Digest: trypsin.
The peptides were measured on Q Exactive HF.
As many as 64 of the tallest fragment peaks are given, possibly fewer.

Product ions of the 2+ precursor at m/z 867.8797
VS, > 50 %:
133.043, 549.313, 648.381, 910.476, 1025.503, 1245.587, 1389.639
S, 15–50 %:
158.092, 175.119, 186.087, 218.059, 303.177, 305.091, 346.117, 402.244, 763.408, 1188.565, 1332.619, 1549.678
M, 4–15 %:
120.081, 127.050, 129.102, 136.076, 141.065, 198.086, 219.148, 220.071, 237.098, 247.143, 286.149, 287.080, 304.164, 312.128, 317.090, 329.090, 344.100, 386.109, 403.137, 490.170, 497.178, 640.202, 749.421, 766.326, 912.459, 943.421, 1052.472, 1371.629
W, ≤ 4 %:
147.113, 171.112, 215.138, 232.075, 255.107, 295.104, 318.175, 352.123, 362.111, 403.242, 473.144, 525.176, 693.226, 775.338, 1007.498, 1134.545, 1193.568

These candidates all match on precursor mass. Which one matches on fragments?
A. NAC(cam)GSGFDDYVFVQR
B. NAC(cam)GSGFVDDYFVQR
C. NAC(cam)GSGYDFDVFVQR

NAC(cam)GSGYDFDVFVQR (C).

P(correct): 99%
Fragment assignments:
120.081  Imm-F
133.043  Imm-C(cam)
136.076  Imm-Y
158.092  a2
175.119  y1
186.087  b2
218.059  internal-C(cam)G
219.148  internal-VF-CO
232.075  internal-AC(cam)
247.143  internal-VF
286.149  y2-NH3
287.080  internal-C(cam)GS-H2O
303.177  y2
305.091  internal-C(cam)GS
329.090  b3-NH3
346.117  b3
362.111  internal-C(cam)GSG
386.109  b4-NH3
402.244  y3
403.137  b4
473.144  b5-NH3
490.170  b5
549.313  y4
648.381  y5
693.226  b7-NH3
763.408  y6
766.326  y13-H2O++
775.338  y13++
910.476  y7
1007.498  y8-H2O
1025.503  y8
1188.565  y9
1245.587  y10
1332.619  y11
1371.629  y12-H2O
1389.639  y12
1549.678  y13